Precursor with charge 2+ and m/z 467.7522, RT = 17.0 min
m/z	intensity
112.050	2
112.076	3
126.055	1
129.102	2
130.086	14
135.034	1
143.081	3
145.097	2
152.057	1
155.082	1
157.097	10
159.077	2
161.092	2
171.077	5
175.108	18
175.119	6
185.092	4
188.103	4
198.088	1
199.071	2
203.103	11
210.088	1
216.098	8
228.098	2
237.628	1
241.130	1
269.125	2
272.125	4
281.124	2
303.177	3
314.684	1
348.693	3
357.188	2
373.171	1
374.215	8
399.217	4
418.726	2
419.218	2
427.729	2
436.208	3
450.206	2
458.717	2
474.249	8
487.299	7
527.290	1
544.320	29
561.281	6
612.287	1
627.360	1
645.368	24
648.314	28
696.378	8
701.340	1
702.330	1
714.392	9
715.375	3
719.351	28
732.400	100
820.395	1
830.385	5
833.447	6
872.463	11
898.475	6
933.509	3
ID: TTSTGLAQR [secure, 99%]
Modifications: none; Theoretical neutral mass: 933.4880 Da; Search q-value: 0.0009; Protein match: Proteasome assembly chaperone 4 (PSMG4, Q5JS54); Position in protein: 74-82; Organism: Homo sapiens; Precursor neutral mass: 933.490 Da; Order not shown by the fragments: none
Peak assignments: 159.077 [internal TG]; 175.108 [a2+]; 175.119 [y1+]; 185.092 [b2-H2O+]; 203.103 [b2+]; 272.125 [b3-H2O+]; 303.177 [y2+]; 357.188 [y3-NH3+]; 373.171 [b4-H2O+]; 374.215 [y3+]; 487.299 [y4+]; 527.290 [y5-NH3+]; 544.320 [y5+]; 627.360 [y6-H2O+]; 645.368 [y6+]; 714.392 [y7-H2O+]; 715.375 [y7-NH3+]; 732.400 [y7+]; 833.447 [y8+]

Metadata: The sample material stems from Homo sapiens. No protease was added before measurement. Measurements were performed with Orbitrap Ascend as the instrument.